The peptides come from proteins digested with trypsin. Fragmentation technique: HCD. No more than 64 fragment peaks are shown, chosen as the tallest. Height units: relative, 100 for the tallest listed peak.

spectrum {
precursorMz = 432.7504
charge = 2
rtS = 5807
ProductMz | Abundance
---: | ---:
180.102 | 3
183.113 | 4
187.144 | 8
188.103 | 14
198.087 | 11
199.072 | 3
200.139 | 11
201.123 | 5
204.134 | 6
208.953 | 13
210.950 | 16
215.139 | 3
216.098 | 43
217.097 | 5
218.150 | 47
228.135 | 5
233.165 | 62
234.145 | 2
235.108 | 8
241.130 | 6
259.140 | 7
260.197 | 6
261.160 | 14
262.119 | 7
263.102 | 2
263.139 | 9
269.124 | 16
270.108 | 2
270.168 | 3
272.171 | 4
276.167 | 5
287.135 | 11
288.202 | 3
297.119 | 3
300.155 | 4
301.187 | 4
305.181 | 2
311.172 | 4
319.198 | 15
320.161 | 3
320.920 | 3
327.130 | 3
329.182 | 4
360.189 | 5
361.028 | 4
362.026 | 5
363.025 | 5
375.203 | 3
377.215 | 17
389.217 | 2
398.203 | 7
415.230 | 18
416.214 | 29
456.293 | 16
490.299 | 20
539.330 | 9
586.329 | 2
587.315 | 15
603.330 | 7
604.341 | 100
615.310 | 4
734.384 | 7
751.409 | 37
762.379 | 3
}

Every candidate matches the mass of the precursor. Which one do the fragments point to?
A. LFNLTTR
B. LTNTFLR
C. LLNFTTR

LFNLTTR, candidate A. Ion types: b and y; matched: 7 for A, 4 for B and 3 for C.

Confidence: high
Labelled peaks: y2 at 276.167, y3 at 377.215, y4 at 490.299, y5 at 604.341, y6 at 751.409, b2 at 261.160, b3 at 375.203, y2-17 at 259.140, y3-17 at 360.189, y5-18 at 586.329, y5-17 at 587.315, y6-17 at 734.384, a2 at 233.165, internal LT-28 at 187.144, internal NL-28 at 200.139, internal LT at 215.139, internal NL at 228.135, internal FN at 262.119, internal NLT-18 at 311.172, internal NLT at 329.182